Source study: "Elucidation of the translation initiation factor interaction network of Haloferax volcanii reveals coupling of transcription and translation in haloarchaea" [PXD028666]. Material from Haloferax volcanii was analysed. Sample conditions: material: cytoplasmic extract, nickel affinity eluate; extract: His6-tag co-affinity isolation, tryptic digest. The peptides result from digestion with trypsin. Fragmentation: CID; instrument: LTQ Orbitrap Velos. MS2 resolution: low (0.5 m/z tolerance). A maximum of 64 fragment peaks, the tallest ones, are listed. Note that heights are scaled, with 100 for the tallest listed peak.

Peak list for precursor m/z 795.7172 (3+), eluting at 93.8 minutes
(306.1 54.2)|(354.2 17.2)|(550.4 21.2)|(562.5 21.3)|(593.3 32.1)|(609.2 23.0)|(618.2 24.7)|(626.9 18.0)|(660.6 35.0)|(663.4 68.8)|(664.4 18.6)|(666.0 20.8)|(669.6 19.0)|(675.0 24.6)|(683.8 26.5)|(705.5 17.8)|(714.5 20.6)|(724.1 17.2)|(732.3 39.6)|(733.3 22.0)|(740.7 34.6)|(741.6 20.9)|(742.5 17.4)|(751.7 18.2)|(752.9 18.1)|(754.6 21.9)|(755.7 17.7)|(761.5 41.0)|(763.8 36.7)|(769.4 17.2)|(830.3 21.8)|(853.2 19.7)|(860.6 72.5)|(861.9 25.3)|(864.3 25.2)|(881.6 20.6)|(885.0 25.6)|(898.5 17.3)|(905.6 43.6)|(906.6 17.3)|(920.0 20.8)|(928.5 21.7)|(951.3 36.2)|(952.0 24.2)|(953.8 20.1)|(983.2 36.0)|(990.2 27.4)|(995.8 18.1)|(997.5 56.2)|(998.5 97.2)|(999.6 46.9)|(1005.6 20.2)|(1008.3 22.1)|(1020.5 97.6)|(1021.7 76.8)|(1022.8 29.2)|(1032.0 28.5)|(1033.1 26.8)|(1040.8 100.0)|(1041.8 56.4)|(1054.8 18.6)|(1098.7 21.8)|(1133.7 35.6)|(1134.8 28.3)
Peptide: EGGQLGKHSTEQIDELLEDMR
Assignment confidence: 0.99
Competing matches: n/a
Mods: none | Chemical formula: C98H161N29O38S | Calculated mass: 2384.1278 Da | Precursor mass error: +0.8 ppm | Matched intensity: 38% | Bond coverage: 8 of 20 | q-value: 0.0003 | Species: Haloferax volcanii
Identified fragments:
306.1 → y2
550.4 → y4
663.4 → y5
905.6 → y7
1020.5 → y8
1133.7 → y9
951.3 → y16^2
626.9 → b12^2
683.8 → b13^2
740.7 → b14^2
861.9 → b16^2
983.2 → b18^2
1040.8 → b19^2
354.2 → b4-H2O
853.2 → b16-H2O^2
664.4 → y5 13C
906.6 → y7 13C
1021.7 → y8 13C
1134.8 → y9 13C